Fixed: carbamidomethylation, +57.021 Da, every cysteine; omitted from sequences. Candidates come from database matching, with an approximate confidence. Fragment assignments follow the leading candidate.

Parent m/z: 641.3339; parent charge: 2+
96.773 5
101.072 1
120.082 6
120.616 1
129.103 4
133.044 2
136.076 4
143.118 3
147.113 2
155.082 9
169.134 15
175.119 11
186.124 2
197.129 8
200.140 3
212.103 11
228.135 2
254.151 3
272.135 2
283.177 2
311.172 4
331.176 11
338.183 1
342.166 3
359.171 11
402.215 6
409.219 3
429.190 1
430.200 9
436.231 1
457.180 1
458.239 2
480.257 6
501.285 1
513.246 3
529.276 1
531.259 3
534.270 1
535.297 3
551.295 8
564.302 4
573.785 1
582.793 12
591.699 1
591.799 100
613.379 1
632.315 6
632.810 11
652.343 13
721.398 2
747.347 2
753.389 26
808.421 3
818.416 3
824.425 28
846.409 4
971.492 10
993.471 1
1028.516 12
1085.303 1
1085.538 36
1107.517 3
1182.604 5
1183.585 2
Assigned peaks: y1 175.119, y2 338.183, y3 409.219, y4 480.257, y5 551.295, y6 652.343, y7 753.389, y8 824.425, y9 971.492, y10 1028.516, y11 1085.538, y12^2+ 591.799, b2 197.129, b3 254.151, b4 311.172, b5 458.239, b6 529.276, y5-NH3 534.270, y12-H2O^2+ 582.793, a2 169.134, a4 283.177, a6 501.285, int(PG) 155.082, int(PGG) 212.103, int(PGGF) 359.171, int(PGGFAT) 531.259, Imm-F 120.082, Imm-Y 136.076
Call: VPGGFATTAAAYR (prob. 0.99)
Modified residues: none | Calculated monoisotopic mass: 1280.6513 Da | Precursor mass error: +1.5 ppm | Explained intensity: 74% | Order taken from the database: none

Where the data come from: The proteins were cleaved with trypsin. Instrument and fragmentation method: Q Exactive, HCD.